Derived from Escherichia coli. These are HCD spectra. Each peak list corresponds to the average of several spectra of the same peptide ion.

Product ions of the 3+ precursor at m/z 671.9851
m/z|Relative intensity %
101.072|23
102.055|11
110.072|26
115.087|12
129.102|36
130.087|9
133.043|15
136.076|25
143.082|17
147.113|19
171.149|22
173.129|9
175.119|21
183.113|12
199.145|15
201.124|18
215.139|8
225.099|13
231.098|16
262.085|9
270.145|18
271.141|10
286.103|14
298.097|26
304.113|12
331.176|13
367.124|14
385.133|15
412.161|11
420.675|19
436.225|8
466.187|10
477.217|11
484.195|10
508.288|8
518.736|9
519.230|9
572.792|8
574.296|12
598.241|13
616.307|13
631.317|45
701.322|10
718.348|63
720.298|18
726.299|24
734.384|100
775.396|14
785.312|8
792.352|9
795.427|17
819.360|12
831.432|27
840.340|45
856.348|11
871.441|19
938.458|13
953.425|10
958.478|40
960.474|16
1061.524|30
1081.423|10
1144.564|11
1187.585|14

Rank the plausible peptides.
C[+57.0215]HSVNQNITELSGGNQQK
Match probability: 0.99

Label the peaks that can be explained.
imm(Q) 101.072
imm(E) 102.055
imm(H) 110.072
y1-H2O 129.102
y1-NH3 130.087
a1 133.043
y1 147.113
internal LS-CO 173.129
internal LS-H2O 183.113
internal LS 201.124
internal IT 215.139
internal HS 225.099
internal TE 231.098
b2 298.097
b3 385.133
b7-NH3^2+ 412.161
b7^2+ 420.675
b4-H2O 466.187
b8^2+ 477.217
b4 484.195
b9-H2O^2+ 518.736
b9-NH3^2+ 519.230
y5 574.296
b5 598.241
y6 631.317
y7-NH3 701.322
y7 718.348
b6 726.299
y8 831.432
b7 840.340
b8 953.425
y9 960.474
y10 1061.524

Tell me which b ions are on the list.
b2, b3, b4, b5, b6, b7 and b8.